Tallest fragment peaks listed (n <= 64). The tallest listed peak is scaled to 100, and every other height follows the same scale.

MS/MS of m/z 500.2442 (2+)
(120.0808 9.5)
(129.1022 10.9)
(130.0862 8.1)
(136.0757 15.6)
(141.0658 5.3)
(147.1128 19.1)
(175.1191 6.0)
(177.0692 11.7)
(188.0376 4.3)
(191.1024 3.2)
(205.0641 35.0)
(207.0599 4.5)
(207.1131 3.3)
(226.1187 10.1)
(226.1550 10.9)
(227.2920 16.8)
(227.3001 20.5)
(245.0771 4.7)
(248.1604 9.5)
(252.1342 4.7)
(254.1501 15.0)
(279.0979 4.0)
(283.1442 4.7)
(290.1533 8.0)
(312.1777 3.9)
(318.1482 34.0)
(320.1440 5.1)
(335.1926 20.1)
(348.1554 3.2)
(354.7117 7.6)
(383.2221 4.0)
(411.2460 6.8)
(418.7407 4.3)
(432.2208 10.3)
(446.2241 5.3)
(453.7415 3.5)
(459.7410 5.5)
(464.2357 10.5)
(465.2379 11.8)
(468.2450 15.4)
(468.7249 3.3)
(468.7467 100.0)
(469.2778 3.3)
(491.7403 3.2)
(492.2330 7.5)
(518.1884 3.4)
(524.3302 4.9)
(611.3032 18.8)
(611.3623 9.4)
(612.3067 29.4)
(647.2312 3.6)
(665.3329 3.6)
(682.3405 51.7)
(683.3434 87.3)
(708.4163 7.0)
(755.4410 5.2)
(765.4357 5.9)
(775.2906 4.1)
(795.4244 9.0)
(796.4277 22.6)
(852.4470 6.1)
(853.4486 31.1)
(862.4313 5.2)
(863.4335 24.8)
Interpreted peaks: 147.11 y(1) +K; 248.16 y(2) +T; 335.19 y(3) +S; 464.24 y(4) +E; 611.30 y(5) +F; 682.34 y(6) +A; 795.42 y(7) +L; 852.45 y(8) +G; 205.06 b(2) +M[+15.9949]G; 318.15 b(3) +L; 129.10 y(1)-H2O; 130.09 y(1)-NH3; 446.22 y(4)-H2O; 141.07 b(2)-CH4SO; 254.15 b(3)-CH4SO; 177.07 a(2); 290.15 a(3); 468.25 parent-CH4SO^2; 348.16 int. AFE; 120.08 immonium F
Possible sequences:
1) M[+15.9949]GLAFESTK	confident, 99%
Mods: oxidation on M1 | Theoretical neutral mass: 998.4743 Da | Error: -0.4 ppm | Share of listed intensity explained: 36% | Bond coverage: 8 of 8 | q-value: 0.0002 | Source protein: Apolipoprotein B-100 (APOB, P04114) | Observed mass: 998.474 Da | Residues the ladder does not order: none
Looks chimeric with: QEYDEAGPSIVHR/3 at m/z 500.91, with 175.12 y(1); 312.18 y(2); 411.25 y(3); 524.33 y(4); 611.36 y(5); 708.42 y(6); 765.44 y(7)

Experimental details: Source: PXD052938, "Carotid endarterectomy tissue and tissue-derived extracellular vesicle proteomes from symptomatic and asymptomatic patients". Material from Homo sapiens was analysed. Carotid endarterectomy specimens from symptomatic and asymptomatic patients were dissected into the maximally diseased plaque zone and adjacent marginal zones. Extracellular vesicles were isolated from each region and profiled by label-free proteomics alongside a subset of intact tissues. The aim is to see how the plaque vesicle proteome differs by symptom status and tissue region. The peptides come from proteins digested with trypsin. Instrument: Orbitrap Exploris 480 (fragmentation by HCD).